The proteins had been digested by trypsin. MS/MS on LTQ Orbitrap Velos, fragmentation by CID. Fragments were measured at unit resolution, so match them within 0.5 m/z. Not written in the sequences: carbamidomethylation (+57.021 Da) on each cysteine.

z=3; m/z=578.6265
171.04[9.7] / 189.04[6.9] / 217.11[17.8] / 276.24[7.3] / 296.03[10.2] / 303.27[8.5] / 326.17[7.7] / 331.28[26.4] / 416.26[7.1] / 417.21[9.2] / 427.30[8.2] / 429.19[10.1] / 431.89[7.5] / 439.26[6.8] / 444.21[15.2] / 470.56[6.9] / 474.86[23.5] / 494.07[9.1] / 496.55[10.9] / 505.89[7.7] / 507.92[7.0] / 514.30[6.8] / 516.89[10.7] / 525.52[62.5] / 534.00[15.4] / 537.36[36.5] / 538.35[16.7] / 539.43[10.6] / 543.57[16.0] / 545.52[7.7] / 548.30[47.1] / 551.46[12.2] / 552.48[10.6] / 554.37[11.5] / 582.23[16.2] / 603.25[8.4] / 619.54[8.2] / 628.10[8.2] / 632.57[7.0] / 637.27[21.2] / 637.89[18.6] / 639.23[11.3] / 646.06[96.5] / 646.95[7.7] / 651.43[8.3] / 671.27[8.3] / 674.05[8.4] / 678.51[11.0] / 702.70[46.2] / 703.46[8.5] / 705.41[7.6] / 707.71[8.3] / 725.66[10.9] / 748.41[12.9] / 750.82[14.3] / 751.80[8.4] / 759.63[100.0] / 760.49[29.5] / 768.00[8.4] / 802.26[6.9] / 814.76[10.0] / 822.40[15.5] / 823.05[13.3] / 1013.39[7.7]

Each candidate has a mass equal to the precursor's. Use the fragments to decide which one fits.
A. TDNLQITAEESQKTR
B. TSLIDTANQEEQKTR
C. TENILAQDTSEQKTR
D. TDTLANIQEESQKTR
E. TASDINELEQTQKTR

TDNLQITAEESQKTR, choice A.

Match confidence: 0.99
Fragment matches: a2 = 189.04; b2 = 217.11; y2 = 276.24; a3 = 303.27; b3 = 331.28; a4 = 416.26; b8^2 = 429.19; y7^2 = 439.26; b4 = 444.21; y8^2 = 474.86; b9^2 = 494.07; y4-H2O = 514.30; y9^2 = 525.52; b5-H2O = 554.37; y10^2 = 582.23; y5 = 619.54; y11^2 = 646.06; y12^2 = 702.70; y6 = 748.41; y13^2 = 759.63